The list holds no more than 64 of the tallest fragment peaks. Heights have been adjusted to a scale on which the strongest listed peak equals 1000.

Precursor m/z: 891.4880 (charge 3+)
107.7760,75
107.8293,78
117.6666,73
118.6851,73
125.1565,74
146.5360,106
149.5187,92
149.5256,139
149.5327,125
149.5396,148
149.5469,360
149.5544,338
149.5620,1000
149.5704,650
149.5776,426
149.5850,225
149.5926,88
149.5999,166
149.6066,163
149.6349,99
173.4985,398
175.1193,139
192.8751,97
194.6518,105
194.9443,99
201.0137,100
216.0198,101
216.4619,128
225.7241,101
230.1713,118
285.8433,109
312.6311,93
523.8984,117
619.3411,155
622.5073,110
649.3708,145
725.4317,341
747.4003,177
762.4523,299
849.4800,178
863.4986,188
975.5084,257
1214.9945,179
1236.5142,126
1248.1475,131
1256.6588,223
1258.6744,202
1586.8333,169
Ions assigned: 175.12 is y1, 725.43 is y7, 849.48 is y13^2+, 619.34 is b3, 747.40 is b4, 975.51 is b6
Likeliest peptide: [TMTpro]-DAQQVEPEGQEK[TMTpro]PSPAVVR
Certainty: 0.80
Close rivals: something unlisted, probability 0.20
Precursor neutral mass: 2671.442 Da

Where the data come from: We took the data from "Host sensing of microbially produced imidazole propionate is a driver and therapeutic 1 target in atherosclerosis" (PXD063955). The biological source of the sample is Mus musculus. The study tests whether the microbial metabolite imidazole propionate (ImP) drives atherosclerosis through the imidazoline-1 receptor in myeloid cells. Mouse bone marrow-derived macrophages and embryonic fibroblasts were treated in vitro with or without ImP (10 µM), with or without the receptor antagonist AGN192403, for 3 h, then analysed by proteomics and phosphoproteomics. Digestion protease: trypsin. MS/MS on Orbitrap Fusion, fragmentation by HCD.